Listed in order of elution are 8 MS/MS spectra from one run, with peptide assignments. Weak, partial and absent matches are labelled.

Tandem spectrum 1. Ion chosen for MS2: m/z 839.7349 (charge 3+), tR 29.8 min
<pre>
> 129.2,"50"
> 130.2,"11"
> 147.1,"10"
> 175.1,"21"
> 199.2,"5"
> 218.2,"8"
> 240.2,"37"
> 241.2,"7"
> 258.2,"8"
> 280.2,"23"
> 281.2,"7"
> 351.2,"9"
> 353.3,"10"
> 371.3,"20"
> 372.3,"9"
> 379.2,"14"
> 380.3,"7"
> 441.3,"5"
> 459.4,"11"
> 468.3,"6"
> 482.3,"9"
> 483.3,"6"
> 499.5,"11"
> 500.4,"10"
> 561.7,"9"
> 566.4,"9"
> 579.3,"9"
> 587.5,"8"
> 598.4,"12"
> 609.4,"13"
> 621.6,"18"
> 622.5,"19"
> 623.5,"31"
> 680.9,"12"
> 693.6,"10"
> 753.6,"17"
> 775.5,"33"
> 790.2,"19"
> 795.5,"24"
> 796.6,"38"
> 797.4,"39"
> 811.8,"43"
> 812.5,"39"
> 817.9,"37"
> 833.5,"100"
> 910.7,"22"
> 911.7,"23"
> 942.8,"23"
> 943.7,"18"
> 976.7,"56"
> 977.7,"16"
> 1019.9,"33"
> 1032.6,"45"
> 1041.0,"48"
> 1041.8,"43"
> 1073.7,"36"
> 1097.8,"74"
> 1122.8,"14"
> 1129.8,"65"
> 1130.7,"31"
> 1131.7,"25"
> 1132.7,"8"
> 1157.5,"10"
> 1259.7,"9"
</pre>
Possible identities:
1. KTC(+305.07)TTVAFTQVNSEDKGALAK [0.75]
2. anything else [0.25]
Annotated peaks: 129.2 y1-H2O+, 1032.6 y10+, 797.4 y20+++, 790.2 y15++, 680.9 y13++, 459.4 y5+, 693.6 b10++, 147.1 y1+, 1157.5 b8+, 579.3 b8++, 566.4 y11++, 1259.7 y12+, 587.5 y6+, 218.2 y2+, 441.3 y5-H2O+

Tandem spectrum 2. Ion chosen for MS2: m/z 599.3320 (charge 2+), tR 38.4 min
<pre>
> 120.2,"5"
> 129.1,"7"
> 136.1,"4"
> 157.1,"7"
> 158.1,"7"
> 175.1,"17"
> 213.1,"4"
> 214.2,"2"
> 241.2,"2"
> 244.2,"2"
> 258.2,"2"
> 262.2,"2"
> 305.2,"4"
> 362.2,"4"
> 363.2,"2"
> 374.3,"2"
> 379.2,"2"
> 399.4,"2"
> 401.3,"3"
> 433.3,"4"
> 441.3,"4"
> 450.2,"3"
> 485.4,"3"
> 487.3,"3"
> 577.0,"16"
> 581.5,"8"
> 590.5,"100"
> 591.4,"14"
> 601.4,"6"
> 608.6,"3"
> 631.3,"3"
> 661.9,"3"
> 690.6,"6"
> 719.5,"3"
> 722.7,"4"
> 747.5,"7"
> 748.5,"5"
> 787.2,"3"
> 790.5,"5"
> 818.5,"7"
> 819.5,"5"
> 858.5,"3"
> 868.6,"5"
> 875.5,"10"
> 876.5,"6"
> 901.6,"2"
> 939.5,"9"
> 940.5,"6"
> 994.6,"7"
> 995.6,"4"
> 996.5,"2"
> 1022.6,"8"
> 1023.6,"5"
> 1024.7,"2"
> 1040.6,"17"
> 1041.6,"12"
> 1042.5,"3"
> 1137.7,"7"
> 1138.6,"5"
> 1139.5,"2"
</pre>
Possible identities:
1. RTASALFAGFR selected as M+1 [0.99]
Annotated peaks: 1040.6 y10+, 175.1 y1+, 1041.6 y10+ 13C, 875.5 b9+, 939.5 y9+, 994.6 a10+, 818.5 b8+, 747.5 b7+, 129.1 a1+, 157.1 y1-H2O+, 876.5 b9+ 13C, 940.5 y9+ 13C, 868.6 y8+, 120.2 imm F, 819.5 b8+ 13C, 790.5 a8+, 362.2 y3-NH3+, 305.2 y2-NH3+, 433.3 y4-NH3+, 719.5 a7+, 858.5 b9-NH3+, 487.3 b5+, 450.2 y4+, 241.2 b2-NH3+, 258.2 b2+, 379.2 y3+

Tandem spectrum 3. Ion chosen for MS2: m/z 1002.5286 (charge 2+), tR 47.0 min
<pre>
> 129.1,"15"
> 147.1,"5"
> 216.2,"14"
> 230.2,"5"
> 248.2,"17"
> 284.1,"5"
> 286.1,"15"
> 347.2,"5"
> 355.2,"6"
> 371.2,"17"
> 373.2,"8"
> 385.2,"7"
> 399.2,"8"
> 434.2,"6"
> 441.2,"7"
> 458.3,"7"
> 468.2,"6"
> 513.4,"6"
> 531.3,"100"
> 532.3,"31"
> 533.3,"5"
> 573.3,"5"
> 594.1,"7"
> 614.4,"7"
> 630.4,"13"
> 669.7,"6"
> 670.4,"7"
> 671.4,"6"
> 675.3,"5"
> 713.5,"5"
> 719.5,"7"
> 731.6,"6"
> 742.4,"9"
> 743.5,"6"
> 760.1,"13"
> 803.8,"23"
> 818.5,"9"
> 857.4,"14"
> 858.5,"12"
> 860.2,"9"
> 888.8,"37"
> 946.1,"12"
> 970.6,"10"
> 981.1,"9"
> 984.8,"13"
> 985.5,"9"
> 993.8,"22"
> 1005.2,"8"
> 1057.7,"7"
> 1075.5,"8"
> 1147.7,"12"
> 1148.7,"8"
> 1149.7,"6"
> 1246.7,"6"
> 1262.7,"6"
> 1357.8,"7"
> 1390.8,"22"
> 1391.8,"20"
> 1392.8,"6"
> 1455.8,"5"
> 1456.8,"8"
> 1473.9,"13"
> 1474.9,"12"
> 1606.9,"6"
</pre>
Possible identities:
1. LN(+0.98)GISKGADSELSTVPSVTK [0.98]
Annotated peaks: 531.3 y5+, 888.8 y18++, 532.3 y5+ 13C, 803.8 y16++, 993.8 prec-H2O++, 1390.8 y14+, 1391.8 y14+ 13C, 248.2 y2+, 371.2 a4+, 286.1 b3+, 129.1 y1-H2O+, 857.4 b9+, 1473.9 b15+, 630.4 y6+, 760.1 y15++, 1474.9 b15+ 13C, 946.1 y19++, 1147.7 y11+, 818.5 y8+, 742.4 b8+, 860.2 y17++, 1148.7 y11+ 13C, 1456.8 b15-NH3+, 399.2 b4+, 614.4 b6+, 458.3 a5+, 1357.8 b14-NH3+, 513.4 y5-H2O+, 671.4 b7+, 1262.7 y12+, 468.2 b5-H2O+, 434.2 y4+, 731.6 y7+, 347.2 y3+, 147.1 y1+, 713.5 y7-H2O+, 1455.8 b15-H2O+, 230.2 y2-H2O+

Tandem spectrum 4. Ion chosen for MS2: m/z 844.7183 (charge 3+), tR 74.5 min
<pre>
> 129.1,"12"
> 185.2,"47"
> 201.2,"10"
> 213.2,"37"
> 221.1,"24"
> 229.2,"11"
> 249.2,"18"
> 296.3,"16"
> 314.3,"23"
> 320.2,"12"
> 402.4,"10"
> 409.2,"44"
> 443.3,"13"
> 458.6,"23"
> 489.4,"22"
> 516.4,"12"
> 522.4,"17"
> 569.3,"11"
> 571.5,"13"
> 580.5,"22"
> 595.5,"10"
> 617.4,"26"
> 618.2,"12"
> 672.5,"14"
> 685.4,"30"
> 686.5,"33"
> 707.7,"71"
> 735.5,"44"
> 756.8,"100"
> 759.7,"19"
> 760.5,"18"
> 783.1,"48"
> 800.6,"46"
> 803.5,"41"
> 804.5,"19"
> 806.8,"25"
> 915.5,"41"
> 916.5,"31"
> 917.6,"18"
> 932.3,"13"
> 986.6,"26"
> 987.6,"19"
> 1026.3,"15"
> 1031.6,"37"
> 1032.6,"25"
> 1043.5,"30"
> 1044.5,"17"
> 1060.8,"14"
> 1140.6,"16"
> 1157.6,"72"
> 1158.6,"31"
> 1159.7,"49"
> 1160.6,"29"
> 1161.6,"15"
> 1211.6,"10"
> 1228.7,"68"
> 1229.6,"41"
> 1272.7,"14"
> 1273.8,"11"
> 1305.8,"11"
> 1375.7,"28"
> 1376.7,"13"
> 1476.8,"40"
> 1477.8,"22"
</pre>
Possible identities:
1. NC(+47.98)FRM(+15.99)TDQEAIQDLWQWRK [0.85]
2. anything else [0.15]
Annotated peaks: 756.8 y17+++, 707.7 y16+++, 1159.7 y8+, 409.2 b6++, 803.5 y5+, 1031.6 y7+, 916.5 y6+, 1160.6 y8+ 13C, 617.4 y4+, 1032.6 y7+ 13C, 806.8 y18+++, 489.4 y3+, 580.5 y8++, 804.5 y5+ 13C, 917.6 y6+ 13C, 1060.8 y16++, 672.5 y10++, 1272.7 y9+, 932.3 b7+, 129.1 y1-H2O+, 618.2 y4+ 13C, 516.4 y7++, 1273.8 y9+ 13C, 569.3 b4+, 595.5 b9++, 402.4 y5++

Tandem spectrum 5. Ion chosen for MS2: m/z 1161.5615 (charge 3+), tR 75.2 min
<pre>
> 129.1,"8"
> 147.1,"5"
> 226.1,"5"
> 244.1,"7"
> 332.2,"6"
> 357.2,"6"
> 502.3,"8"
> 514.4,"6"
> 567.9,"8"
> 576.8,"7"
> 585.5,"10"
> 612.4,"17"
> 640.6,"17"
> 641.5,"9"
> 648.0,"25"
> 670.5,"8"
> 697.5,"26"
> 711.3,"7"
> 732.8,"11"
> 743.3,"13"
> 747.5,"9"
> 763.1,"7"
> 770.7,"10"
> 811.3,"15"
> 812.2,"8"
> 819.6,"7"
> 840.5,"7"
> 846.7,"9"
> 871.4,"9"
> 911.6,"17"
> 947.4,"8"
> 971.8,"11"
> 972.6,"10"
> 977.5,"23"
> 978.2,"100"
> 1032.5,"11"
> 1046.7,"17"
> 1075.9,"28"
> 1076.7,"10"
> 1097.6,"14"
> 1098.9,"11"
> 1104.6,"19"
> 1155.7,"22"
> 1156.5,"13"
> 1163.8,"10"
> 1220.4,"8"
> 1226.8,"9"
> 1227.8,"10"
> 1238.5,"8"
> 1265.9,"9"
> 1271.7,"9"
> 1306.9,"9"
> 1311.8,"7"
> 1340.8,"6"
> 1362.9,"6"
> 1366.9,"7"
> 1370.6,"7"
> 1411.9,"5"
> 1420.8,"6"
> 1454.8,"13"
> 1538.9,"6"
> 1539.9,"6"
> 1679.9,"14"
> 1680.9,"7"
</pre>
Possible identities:
1. KEEQEVQATLESEEVDLNAGLHGNWTLENAK selected as M+1 [0.80]
2. anything else [0.20]
Annotated peaks: 1075.9 y29+++, 1046.7 y19-H2O++, 1454.8 b26++, 743.3 b6+, 1098.9 y20++, 1032.5 y9+, 585.5 y10++, 1163.8 y21++, 871.4 b7+, 670.5 y12++, 129.1 y1-H2O+, 1220.4 y22++, 1370.6 y25++, 819.6 y15++, 763.1 y14++, 332.2 y3+, 147.1 y1+

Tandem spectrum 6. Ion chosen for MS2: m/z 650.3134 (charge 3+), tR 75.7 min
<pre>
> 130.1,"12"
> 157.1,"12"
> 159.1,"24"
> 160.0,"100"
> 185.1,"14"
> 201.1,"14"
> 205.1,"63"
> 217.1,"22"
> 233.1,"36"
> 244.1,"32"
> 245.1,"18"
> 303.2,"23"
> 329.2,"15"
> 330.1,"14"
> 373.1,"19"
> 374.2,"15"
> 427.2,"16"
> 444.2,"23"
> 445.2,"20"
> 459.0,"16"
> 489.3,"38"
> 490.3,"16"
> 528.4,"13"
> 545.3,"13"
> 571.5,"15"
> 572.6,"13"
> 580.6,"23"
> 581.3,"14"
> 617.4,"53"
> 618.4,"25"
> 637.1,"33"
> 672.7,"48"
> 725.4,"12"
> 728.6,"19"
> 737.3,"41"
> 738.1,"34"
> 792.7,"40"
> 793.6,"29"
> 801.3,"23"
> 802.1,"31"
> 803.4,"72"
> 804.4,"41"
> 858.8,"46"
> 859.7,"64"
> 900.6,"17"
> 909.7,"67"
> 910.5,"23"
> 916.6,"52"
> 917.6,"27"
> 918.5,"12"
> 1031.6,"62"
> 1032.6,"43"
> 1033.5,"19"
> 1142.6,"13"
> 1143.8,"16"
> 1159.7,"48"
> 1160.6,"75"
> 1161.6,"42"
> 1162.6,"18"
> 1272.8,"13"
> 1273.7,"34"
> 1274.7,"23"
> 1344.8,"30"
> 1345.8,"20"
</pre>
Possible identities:
1. MTDQEAIQ(+0.98)DLWQWRK [0.60]
2. MTDQEAIQDLWQ(+0.98)WRK [0.30]
The peaks do not settle the modification site.
Annotated peaks (top candidate): 1160.6 y8+, 803.4 y5+, 909.7 y14++, 205.1 a2+, 1031.6 y7+, 617.4 y4+, 916.6 y6+, 672.7 y10++, 858.8 y13++, 1032.6 y7+ 13C, 1161.6 y8+ 13C, 737.3 y11++, 804.4 y5+ 13C, 489.3 y3+, 233.1 b2+, 1273.7 y9+, 1344.8 y10+, 917.6 y6+ 13C, 618.4 y4+ 13C, 159.1 imm W, 303.2 y2+, 801.3 y12++, 1274.7 y9+ 13C, 1345.8 y10+ 13C, 728.6 y11-H2O++, 900.6 y14-H2O++, 459.0 y6++, 490.3 y3+ 13C, 1142.6 y8-H2O+, 130.1 y1-NH3+

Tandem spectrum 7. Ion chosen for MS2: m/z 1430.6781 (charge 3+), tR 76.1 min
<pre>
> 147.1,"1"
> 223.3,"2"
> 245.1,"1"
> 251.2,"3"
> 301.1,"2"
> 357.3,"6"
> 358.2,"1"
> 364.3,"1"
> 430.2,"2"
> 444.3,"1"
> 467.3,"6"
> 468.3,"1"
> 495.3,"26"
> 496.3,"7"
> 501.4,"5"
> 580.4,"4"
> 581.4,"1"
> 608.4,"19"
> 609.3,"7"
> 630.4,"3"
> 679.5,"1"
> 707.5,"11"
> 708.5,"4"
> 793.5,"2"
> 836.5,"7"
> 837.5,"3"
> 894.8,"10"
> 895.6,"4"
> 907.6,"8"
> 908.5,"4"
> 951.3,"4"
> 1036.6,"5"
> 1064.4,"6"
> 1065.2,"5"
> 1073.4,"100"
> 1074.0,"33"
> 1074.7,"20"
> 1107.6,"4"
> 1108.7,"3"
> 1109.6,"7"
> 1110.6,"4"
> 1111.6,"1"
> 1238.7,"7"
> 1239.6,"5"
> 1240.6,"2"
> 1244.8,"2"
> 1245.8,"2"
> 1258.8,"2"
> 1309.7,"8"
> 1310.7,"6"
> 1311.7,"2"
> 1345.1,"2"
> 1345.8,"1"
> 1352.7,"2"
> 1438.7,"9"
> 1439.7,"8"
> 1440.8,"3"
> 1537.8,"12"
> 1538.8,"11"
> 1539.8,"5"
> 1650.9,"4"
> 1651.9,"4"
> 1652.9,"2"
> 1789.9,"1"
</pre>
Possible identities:
1. EAGHSVSGIYMIKPENSNGPM(+15.99)QLWCENSLDPGGWTVIQK selected as M+1 [0.25]
2. EAGHSVSGIYM(+15.99)IKPENSNGPMQLWCENSLDPGGWTVIQK selected as M+1 [0.10]
3. EAGHSVSGIYMIKPENSNGPMQLWCENSLDPGGW(+15.99)TVIQK selected as M+1 [0.05]
4. anything else [0.60]
The peaks do not settle the modification site.
Annotated peaks (top candidate): 707.5 b8-H2O+, 501.4 b10++, 708.5 b8-H2O+ 13C, 147.1 y1+

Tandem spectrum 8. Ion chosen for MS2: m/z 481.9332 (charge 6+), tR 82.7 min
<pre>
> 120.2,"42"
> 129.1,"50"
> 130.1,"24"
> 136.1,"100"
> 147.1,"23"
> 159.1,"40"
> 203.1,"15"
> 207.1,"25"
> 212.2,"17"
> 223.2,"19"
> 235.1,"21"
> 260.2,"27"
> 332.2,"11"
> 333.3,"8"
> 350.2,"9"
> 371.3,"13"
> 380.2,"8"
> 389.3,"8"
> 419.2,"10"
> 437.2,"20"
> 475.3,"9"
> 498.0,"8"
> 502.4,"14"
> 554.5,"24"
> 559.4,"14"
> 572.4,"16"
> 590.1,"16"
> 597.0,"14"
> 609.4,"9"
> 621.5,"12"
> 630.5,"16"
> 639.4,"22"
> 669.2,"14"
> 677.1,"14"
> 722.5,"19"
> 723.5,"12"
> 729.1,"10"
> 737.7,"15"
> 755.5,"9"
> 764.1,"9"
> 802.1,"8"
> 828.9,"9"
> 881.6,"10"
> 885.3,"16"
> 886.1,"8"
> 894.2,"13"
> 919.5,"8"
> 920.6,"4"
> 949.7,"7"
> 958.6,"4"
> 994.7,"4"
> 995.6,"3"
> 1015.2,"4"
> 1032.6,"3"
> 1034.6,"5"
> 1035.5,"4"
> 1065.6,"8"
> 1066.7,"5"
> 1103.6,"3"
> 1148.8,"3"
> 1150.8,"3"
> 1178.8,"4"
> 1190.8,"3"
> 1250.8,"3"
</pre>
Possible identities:
1. FSDSYASVIKALEHSALAINHKLEIK selected as M+2 [0.99]
Annotated peaks: 136.1 imm Y, 129.1 y1-H2O+, 120.2 imm F, 260.2 y2+, 207.1 a2+, 147.1 y1+, 639.4 y17+++, 235.1 b2+, 437.2 b4+, 590.1 y10++, 630.5 y5+, 737.7 y13++, 502.4 y4+, 371.3 y3-H2O+, 894.2 y16++, 332.2 b3-H2O+, 881.6 y7+, 419.2 b4-H2O+, 350.2 b3+, 498.0 y8++, 389.3 y3+, 1065.6 y9+, 802.1 y14++, 1066.7 y9+ 13C, 994.7 y8+, 1178.8 y10+, 995.6 y8+ 13C

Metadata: Origin (species): Homo sapiens. The sample: strain: HEK293T; material: cells; extract: GFP-Trap immunoprecipitate, on-bead tryptic digest. Proteins were subjected to digestion with trypsin. Acquired on Orbitrap Fusion with HCD. Fragment masses are of low resolution, good to about 0.5 m/z.